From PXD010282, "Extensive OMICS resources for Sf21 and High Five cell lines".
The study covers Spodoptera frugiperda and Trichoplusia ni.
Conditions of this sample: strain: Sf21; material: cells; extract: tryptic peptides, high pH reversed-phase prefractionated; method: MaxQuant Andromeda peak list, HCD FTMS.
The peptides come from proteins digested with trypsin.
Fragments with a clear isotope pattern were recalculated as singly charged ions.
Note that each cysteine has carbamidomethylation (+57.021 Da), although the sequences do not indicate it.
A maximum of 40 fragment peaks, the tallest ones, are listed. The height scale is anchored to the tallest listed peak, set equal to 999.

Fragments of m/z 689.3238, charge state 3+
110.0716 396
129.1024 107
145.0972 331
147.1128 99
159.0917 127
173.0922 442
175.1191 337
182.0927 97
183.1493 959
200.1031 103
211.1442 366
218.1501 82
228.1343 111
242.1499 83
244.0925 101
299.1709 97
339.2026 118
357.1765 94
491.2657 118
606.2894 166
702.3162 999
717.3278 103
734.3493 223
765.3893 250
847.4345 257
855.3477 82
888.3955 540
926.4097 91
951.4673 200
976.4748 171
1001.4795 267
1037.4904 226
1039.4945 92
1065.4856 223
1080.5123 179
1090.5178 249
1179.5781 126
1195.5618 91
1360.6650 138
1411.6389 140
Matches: {"PLEDTVTDGHLWPSNNDR": "90%"}
Modified residues: none; Monoisotopic mass: 2064.9501 Da; Bond coverage: 7 of 17; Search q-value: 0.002; Order not shown by the fragments: P1-L2, E3-V6, T7-D8, G9-H10, P13-D17
Peak assignments:
110.0716 396 imm H
129.1024 107 unassigned
145.0972 331 unassigned
147.1128 99 unassigned
159.0917 127 imm W
173.0922 442 unassigned
175.1191 337 y1
182.0927 97 unassigned
183.1493 959 a2
200.1031 103 unassigned
211.1442 366 b2
218.1501 82 unassigned
228.1343 111 unassigned
242.1499 83 unassigned
244.0925 101 unassigned
299.1709 97 unassigned
339.2026 118 unassigned
357.1765 94 unassigned
491.2657 118 unassigned
606.2894 166 unassigned
702.3162 999 y6
717.3278 103 unassigned
734.3493 223 unassigned
765.3893 250 unassigned
847.4345 257 unassigned
855.3477 82 unassigned
888.3955 540 y7
926.4097 91 unassigned
951.4673 200 unassigned
976.4748 171 unassigned
1001.4795 267 y8
1037.4904 226 a10
1039.4945 92 unassigned
1065.4856 223 b10
1080.5123 179 unassigned
1090.5178 249 unassigned
1179.5781 126 unassigned
1195.5618 91 y10
1360.6650 138 unassigned
1411.6389 140 y12